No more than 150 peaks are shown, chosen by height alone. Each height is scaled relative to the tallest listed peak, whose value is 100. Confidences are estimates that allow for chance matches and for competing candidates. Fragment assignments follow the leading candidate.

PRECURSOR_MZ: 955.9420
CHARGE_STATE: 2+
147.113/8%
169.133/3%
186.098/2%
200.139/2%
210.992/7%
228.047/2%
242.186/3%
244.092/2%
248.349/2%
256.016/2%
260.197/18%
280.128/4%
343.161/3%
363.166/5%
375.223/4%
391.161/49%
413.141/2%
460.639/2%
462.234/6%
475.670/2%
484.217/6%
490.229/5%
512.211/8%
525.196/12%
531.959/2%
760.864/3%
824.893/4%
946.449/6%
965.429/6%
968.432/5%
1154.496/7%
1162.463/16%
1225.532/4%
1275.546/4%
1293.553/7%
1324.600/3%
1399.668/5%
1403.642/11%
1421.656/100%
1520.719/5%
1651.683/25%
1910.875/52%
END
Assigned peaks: 147.11 (y1) | 242.19 (y2-18) | 244.09 (int. DQ) | 260.20 (y2) | 343.16 (int. DQV) | 363.17 (a3) | 375.22 (y3) | 391.16 (b3) | 462.23 (a4) | 490.23 (b4) | 760.86 (y14^2+) | 824.89 (y15^2+) | 946.45 (y8) | 965.43 (b9) | 1154.50 (y10) | 1225.53 (y11) | 1324.60 (y12) | 1403.64 (y13-18) | 1421.66 (y13) | 1520.72 (y14) | 1651.68 (b15) | 1910.88 (prec)
Match: FDQVPVAADGSYTYDLK + a sodium ion in place of a proton (+21.982 Da) (site open), probability 90%
Protein: PEFG-CTERM sorting domain-containing protein (NVIE_013530, A0A060HPV9); Observed mass: 1909.869 Da

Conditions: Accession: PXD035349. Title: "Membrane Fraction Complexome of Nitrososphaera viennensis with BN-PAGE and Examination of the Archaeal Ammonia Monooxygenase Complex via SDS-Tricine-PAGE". Species: Nitrososphaera viennensis EN76. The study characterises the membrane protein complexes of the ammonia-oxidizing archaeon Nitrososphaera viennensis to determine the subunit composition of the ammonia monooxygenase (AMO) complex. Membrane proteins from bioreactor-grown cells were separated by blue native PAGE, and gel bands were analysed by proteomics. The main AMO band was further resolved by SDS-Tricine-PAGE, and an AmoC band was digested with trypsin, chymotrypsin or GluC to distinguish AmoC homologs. Experimental condition: strain: EN76; material: membrane fraction; medium: freshwater medium with ammonium chloride and pyruvate; setting: continuous bioreactor culture; extract: n-dodecyl-beta-D-maltoside solubilised membrane proteins, gel bands. The protease here was trypsin. The experiment used Q Exactive HF as its mass spectrometer. Charge deconvolution was applied to those fragments whose charge was readable.